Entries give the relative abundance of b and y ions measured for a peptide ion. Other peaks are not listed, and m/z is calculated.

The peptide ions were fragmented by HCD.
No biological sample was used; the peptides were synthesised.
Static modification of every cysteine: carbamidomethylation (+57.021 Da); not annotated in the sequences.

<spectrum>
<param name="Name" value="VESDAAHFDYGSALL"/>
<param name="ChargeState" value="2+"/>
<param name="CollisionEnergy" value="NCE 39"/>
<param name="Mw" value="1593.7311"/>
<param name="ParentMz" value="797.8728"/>
<mz_array>132.102 229.118 245.186 316.150 431.177 486.707 502.214 568.238 573.251 710.310 732.326 857.379 972.406 1135.469 1192.491 1279.523 1350.560</mz_array>
<intensity_array>31.0 100.0 75.0 8.0 7.0 3.0 13.0 2.0 24.0 87.0 6.0 43.0 72.0 24.0 29.0 20.0 10.0</intensity_array>
<annotation>"y(1)" "b(2)" "y(2)" "b(3)" "b(4)" "b(9)^2" "b(5)" "b(10)^2" "b(6)" "b(7)" "b(14)^2" "b(8)" "b(9)" "b(10)" "b(11)" "b(12)" "b(13)"</annotation>
</spectrum>

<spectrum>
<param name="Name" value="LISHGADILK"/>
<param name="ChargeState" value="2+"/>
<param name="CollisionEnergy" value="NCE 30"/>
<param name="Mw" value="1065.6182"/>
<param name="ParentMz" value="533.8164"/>
<mz_array>147.113 227.175 260.197 314.207 373.281 377.216 420.732 451.266 477.274 488.308 559.345 579.325 616.366 694.352 753.425 807.436 840.457 920.520</mz_array>
<intensity_array>64.0 22.0 15.0 3.0 14.0 40.0 95.0 3.0 22.0 3.0 3.0 4.0 40.0 44.0 17.0 100.0 86.0 17.0</intensity_array>
<annotation>"y(1)" "b(2)" "y(2)" "b(3)" "y(3)" "y(7)^2" "y(8)^2" "b(4)" "y(9)^2" "y(4)" "y(5)" "b(6)" "y(6)" "b(7)" "y(7)" "b(8)" "y(8)" "b(9)"</annotation>
</spectrum>

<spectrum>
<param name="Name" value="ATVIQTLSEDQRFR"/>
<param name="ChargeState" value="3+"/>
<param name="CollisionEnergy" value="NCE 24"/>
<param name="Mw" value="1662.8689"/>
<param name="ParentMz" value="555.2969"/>
<mz_array>173.092 175.119 272.160 303.677 361.191 385.245 469.228 513.303 525.770 576.294 606.347 640.323 696.865 746.399</mz_array>
<intensity_array>17.9 7.1 7.1 10.7 3.6 7.1 7.1 1.8 10.7 42.8 8.9 85.7 100.0 66.1</intensity_array>
<annotation>"b(2)" "y(1)" "b(3)" "y(4)^2" "y(5)^2" "b(4)" "y(7)^2" "b(5)" "y(8)^2" "y(9)^2" "y(4)" "y(10)^2" "y(11)^2" "y(12)^2"</annotation>
</spectrum>

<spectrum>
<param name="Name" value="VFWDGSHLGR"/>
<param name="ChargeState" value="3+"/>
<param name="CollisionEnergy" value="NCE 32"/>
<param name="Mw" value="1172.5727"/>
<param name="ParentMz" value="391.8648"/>
<mz_array>175.119 232.140 241.645 247.144 285.161 313.672 345.224 371.186 464.225 482.283 537.759 569.315 626.337 741.364 927.443</mz_array>
<intensity_array>12.4 25.8 15.5 6.2 6.2 20.6 33.0 17.5 11.3 20.6 1.0 9.3 70.1 100.0 9.3</intensity_array>
<annotation>"y(1)" "y(2)" "y(4)^2" "b(2)" "y(5)^2" "y(6)^2" "y(3)" "y(7)^2" "y(8)^2" "y(4)" "y(9)^2" "y(5)" "y(6)" "y(7)" "y(8)"</annotation>
</spectrum>

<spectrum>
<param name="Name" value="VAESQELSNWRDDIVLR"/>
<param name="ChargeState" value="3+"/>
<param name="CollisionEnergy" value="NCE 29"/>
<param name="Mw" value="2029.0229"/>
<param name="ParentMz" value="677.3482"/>
<mz_array>171.113 175.119 288.203 300.155 387.187 387.271 443.759 500.355 515.246 536.799 593.820 615.382 637.336 693.878 730.409 758.399 822.429 865.945 930.466 958.448 965.984</mz_array>
<intensity_array>39.0 7.0 1.0 8.0 2.0 1.0 2.0 13.0 2.0 5.0 7.0 4.0 35.0 39.0 2.0 45.0 33.0 95.0 100.0 1.0 57.0</intensity_array>
<annotation>"b(2)" "y(1)" "y(2)" "b(3)" "b(4)" "y(3)" "y(7)^2" "y(4)" "b(5)" "y(8)^2" "y(9)^2" "y(5)" "y(10)^2" "y(11)^2" "y(6)" "y(12)^2" "y(13)^2" "y(14)^2" "y(15)^2" "b(9)" "y(16)^2"</annotation>
</spectrum>